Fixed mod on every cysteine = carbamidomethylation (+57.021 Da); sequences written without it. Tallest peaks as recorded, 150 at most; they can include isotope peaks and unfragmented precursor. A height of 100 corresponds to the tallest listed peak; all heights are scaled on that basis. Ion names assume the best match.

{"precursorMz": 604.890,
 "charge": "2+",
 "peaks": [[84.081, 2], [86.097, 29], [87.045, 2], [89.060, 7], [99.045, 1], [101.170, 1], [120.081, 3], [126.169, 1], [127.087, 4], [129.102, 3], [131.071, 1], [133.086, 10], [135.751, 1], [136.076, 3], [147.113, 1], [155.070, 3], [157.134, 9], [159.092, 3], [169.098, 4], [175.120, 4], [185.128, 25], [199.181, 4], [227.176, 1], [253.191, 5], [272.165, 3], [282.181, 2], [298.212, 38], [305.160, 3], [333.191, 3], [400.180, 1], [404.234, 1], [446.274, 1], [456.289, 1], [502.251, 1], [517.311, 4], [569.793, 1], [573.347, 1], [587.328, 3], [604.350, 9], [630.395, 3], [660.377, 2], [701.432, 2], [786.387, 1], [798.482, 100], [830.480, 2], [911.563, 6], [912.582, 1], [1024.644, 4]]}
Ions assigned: 86.097: immonium L/I, 157.134: a2, 169.098: int. PA, 175.120: y1, 185.128: b2, 199.181: int. LL-CO, 227.176: int. LL, 282.181: int. LPA, 298.212: b3, 446.274: y4, 456.289: y9^2+, 517.311: y5, 630.395: y6, 701.432: y7, 798.482: y8, 911.563: y9, 1024.644: y10
Suggested sequence: ALLLPAIAAISR 99%
PTMs: none
Calculated monoisotopic mass: 1207.7652 Da
Bond coverage: 8 of 11
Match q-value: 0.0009
Precursor neutral mass: 1207.765 Da

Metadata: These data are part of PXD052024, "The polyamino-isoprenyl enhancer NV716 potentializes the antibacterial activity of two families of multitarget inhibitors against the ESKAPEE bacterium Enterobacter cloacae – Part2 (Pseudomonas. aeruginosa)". Biological source: Pseudomonas aeruginosa BWHPSA046. The digesting enzyme was trypsin. Which instrument? Q Exactive Plus. Fragment peaks have been charge-reduced to 1+ wherever their charge could be determined.